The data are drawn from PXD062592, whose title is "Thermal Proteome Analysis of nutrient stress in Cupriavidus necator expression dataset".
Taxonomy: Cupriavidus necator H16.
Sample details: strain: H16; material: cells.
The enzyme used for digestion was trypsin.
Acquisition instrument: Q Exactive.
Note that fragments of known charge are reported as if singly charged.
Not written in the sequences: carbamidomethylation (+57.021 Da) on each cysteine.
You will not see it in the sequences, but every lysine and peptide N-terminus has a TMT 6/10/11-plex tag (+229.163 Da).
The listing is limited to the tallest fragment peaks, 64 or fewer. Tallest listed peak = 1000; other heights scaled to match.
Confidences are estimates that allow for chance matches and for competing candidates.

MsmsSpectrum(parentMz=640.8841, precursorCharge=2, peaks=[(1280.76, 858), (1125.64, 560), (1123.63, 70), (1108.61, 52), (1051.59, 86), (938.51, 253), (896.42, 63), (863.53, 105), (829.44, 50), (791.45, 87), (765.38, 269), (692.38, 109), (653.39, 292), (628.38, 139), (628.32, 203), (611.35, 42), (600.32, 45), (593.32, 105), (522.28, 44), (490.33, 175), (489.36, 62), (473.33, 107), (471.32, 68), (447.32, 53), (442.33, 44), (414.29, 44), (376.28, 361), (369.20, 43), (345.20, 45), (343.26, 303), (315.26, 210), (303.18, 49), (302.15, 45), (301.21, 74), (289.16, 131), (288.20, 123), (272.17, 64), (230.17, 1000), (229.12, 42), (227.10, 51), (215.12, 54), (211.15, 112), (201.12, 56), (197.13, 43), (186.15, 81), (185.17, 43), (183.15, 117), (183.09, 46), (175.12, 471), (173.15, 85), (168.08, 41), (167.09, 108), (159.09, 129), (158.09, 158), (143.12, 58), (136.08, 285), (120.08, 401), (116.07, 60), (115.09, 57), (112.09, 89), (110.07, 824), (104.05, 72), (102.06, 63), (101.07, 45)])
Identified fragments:
y1 175.12
y6 628.38
y7 791.45
y8 938.51
b1 343.26
b2 490.33
b3 653.39
b5 863.53
y1-17 158.09
y2-17 215.12
y3-17 302.15
y6-17 611.35
a1 315.26
precursor 1280.76
immonium R-17 112.09
immonium F 120.08
immonium Y 136.08
intact tag 230.17
Peptide candidates: {"IFYPLVSGR": 0.99}
Chemical formula: C59[13C]4H98N13[15N]O14 | Mass error: +3.5 ppm | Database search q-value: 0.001 | From protein: Sensory histidine kinase/phosphatase NtrB (ntrB, Q0K992)